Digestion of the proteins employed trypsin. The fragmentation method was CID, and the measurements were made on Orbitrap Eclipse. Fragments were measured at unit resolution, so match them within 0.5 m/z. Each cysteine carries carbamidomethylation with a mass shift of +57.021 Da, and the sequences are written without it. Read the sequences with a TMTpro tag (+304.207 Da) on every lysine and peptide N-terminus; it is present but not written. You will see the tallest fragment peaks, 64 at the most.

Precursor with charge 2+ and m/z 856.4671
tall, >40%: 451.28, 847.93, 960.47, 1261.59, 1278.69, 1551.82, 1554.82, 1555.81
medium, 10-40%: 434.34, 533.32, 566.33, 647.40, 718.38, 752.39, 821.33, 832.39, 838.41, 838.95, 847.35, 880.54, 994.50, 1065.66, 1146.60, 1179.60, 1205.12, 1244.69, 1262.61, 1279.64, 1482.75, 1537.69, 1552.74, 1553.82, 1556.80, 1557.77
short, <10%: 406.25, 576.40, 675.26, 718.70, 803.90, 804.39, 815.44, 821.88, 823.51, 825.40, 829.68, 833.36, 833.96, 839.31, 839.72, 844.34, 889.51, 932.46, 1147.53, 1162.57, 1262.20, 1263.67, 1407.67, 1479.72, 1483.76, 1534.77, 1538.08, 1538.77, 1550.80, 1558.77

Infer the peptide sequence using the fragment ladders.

A precursor at m/z 856.4671 with charge 2+ means a neutral mass of 1710.920 Da.

y ions in order from the C-terminus, measured from water plus a proton (19.018):
y1 451.28: +432.26 = K(+304.21)
y2 566.33: +115.05 = D
y3 752.39: +186.06 = W
y4 823.51: +71.12 = A
y5 880.54: +57.03 = G
y6 994.50: +113.96 = N
y7 1065.66: +71.16 = A
y8 1179.60: +113.94 = N
y9 1278.69: +99.09 = V
The gap from the last y ion to the whole peptide (MH+) is 433.24, which corresponds to E with the terminal +304.21

Take a proton (1.007) as the start and read the b series from the N-terminus:
b1 434.34: +433.33 = E with the terminal +304.21
b2 533.32: +98.98 = V
b3 647.40: +114.08 = N
b4 718.38: +70.98 = A
b5 832.39: +114.01 = N
b6 889.51: +57.12 = G
b7 960.47: +70.96 = A
b8 1146.60: +186.13 = W
b9 1261.59: +114.99 = D
Final b -> MH+ less water: 432.33 = K(+304.21)

matched_peptide = EVNANGAWDK; calculated_mass = 1710.919 Da.

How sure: 99%
Explained peaks:
406.25: a_1
434.34: b_1
451.28: y_1
533.32: b_2
566.33: y_2
647.40: b_3
718.38: b_4
752.39: y_3
804.39: a_5
815.44: b_5-17
823.51: y_4
832.39: b_5
833.36: b_5 isotope
847.93: precursor-18^2+
880.54: y_5
889.51: b_6
932.46: a_7
960.47: b_7
994.50: y_6
1065.66: y_7
1146.60: b_8
1147.53: b_8 isotope
1162.57: y_8-17
1179.60: y_8
1261.59: b_9
1278.69: y_9
1279.64: y_9 isotope